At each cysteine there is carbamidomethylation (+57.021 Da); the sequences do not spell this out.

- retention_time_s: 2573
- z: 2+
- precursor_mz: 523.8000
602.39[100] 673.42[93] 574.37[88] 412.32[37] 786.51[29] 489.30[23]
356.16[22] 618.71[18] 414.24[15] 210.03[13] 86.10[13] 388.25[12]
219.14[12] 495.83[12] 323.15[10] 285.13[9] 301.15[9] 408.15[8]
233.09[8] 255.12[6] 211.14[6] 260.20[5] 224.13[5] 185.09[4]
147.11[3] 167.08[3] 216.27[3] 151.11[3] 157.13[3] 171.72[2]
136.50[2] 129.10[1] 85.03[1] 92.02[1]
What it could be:
1. EMLAITGAIK (prob. 0.99)
Mods: none
Calculated mass: 1045.5842 Da
Mass error: +1.2 ppm
Explained intensity: 53%
Bond coverage: 7 of 9
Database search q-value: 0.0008
Organism: Clavibacter nebraskensis
Neutral mass: 1045.585 Da
Residues the ladder does not order: E1-M2, G7-A8
Explained peaks:
* 602.39 = y6+
* 673.42 = y7+
* 786.51 = y8+
* 489.30 = y5+
* 356.16 = b3-H2O+
* 86.10 = immonium L/I
* 388.25 = y4+
* 233.09 = a2+
* 260.20 = y2+
* 147.11 = y1+
* 129.10 = y1-H2O+

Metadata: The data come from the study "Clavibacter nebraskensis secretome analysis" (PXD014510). Sample: Clavibacter nebraskensis NCPPB 2581. Conditions of this sample: material: bacterial secretome; strain: DOAB232 (weakly aggressive); medium: tomato xylem sap (non-host). The protease here was trypsin. These spectra were measured on Q Exactive.